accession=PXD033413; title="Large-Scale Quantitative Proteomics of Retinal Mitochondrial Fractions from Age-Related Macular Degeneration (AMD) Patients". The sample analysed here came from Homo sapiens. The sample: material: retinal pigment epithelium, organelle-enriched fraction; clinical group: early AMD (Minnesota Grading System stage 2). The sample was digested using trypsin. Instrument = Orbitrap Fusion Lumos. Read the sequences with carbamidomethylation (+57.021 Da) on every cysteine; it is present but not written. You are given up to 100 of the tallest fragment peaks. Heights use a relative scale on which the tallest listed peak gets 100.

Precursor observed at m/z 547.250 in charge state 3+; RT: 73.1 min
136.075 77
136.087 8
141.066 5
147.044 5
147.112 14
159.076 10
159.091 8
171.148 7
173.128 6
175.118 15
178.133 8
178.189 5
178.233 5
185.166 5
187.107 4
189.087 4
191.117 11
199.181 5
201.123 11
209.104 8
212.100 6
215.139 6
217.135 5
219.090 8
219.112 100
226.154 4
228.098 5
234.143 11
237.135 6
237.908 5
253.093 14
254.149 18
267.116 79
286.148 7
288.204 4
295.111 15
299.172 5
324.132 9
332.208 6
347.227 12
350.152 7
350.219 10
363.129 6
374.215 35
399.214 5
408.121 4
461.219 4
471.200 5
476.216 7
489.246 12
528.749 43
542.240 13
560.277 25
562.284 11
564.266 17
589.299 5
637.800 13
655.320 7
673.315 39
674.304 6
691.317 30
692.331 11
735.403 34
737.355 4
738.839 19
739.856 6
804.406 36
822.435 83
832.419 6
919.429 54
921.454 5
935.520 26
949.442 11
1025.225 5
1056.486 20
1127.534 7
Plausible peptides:
- YMAFAHDLMADAQR - 0.99
Formula: C71H106N20O21S2
Intensity explained: 59%
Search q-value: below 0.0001
Protein match: Arylsulfatase A (ARSA, P15289)
Protein positions: 201-214
Fragment matches: 219.112 AF internal | 267.116 a2 | 136.075 Y immonium | 919.429 y8 | 528.749 y9++ | 673.315 y12++ | 804.406 y7 | 374.215 y3 | 691.317 y6 | 560.277 y5 | 1056.486 y9 | 738.839 y13++ | 564.266 y10++ | 295.111 b2 | 175.118 y1 | 253.093 HD internal | 637.800 y11++ | 489.246 y4 | 191.117 AF-CO internal | 324.132 AHD internal | 209.104 AH internal | 1127.534 y10 | 286.148 y2-NH3 | 350.152 MAF internal | 471.200 FAHD internal